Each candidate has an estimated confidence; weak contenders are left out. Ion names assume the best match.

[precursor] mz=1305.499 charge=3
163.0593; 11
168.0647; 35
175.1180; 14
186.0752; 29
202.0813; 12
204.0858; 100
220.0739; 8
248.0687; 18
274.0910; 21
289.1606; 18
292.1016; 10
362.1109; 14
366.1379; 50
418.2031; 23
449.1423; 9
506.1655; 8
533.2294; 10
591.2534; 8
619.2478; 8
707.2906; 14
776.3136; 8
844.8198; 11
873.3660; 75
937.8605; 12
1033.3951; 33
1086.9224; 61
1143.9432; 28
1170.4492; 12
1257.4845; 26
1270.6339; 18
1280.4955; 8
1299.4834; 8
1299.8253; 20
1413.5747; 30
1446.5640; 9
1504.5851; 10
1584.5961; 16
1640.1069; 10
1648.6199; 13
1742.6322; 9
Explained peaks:
175.1180  y1
289.1606  y2
418.2031  y3
533.2294  y4
776.3136  y7
873.3660  y8
1033.3951  y9
1170.4492  y10
1257.4845  y11
1413.5747  y13
707.2906  y13^2+
844.8198  y15^2+
937.8605  y16^2+
1086.9224  y19^2+
1143.9432  y20^2+
1280.4955  y22^2+
1446.5640  y26^2+
1648.6199  y29^2+
248.0687  b2
362.1109  b3
449.1423  b4
506.1655  b5
619.2478  b6
1742.6322  b16
1640.1069  y29-NH3^2+
220.0739  a2
591.2534  a6
1299.4834  parent-H2O^3+
1299.8253  parent-NH3^3+
202.0813  int(SN)
Putative IDs:
* C[Carbamidomethyl]SNSGIEC[Carbamidomethyl]DSSGTC[Carbamidomethyl]INPSNWC[Carbamidomethyl]DGVSHC[Carbamidomethyl]PGGEDENR | 0.99
Modified residues: carbamidomethylation on C1, carbamidomethylation on C8, carbamidomethylation on C14, carbamidomethylation on C21 and carbamidomethylation on C27
Formula: C150H228N50O64S5
Calculated monoisotopic mass: 3913.4727 Da
Matched intensity: 64%
Measured neutral mass: 3913.475 Da

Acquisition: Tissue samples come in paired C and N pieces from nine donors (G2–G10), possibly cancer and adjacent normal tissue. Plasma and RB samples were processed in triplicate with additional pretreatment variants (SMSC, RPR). Cleavage enzyme: trypsin. Dissociation method: HCD.